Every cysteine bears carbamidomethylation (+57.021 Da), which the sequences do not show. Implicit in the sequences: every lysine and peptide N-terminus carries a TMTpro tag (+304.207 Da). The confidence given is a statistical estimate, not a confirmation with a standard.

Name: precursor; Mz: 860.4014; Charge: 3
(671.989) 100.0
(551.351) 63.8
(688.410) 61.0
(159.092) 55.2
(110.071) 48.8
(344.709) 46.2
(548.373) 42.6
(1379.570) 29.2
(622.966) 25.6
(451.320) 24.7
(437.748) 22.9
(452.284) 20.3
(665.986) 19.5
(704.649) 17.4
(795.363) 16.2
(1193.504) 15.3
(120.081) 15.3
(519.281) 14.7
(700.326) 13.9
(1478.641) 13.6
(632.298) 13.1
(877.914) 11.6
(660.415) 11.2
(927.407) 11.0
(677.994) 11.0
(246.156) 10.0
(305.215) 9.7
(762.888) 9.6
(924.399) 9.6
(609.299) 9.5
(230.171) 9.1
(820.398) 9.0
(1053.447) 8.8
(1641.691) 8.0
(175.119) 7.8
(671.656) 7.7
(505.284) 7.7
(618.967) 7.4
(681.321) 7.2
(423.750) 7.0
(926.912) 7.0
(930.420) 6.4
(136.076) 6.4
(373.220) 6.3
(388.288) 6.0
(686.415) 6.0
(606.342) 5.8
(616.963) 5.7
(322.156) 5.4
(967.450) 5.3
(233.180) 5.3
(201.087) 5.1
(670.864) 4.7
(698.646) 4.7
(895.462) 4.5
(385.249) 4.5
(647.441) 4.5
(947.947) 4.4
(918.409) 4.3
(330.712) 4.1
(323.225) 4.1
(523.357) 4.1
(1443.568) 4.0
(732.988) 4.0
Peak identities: 110.071 [H immonium], 120.081 [F immonium], 136.076 [Y immonium], 159.092 [W immonium], 175.119 [y1], 201.087 [internal EA], 246.156 [y2], 305.215 [whole tag], 344.709 [b3^2], 437.748 [b4^2], 452.284 [b1], 519.281 [b5^2], 523.357 [a2], 551.351 [b2], 609.299 [y5], 660.415 [a3], 688.410 [b3], 795.363 [y7], 924.399 [y8], 1053.447 [y9], 1193.504 [y11-CH4SO], 1379.570 [y13-CH4SO], 1443.568 [y13], 1478.641 [y14-CH4SO]
Rank 1: FVHWYVGEGM[Oxidation]EEGEFSEAR
Estimated confidence: near certain
PTMs: oxidation on M10 | Calculated monoisotopic mass: 2578.1759 Da | Precursor mass error: +2.5 ppm | Matched intensity: 52% | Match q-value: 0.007 | Observed mass: 2578.182 Da | Termini: one end was not made by the enzyme | Order not fixed by the main ion series: G7-M10, G13-E14, F15-E17

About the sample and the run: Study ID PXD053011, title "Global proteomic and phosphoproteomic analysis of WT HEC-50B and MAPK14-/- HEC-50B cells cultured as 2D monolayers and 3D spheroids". The sample material stems from Homo sapiens. Recorded for this sample: strain: HEC-50B; material: cells; time: 12 days culture; extract: phosphopeptides (Fe-NTA enrichment); mixed conditions: wild type and MAPK14 knockout, 2D monolayer and 3D spheroid; fraction: 2. Proteolysis: trypsin. Setup: Orbitrap Exploris 480, HCD.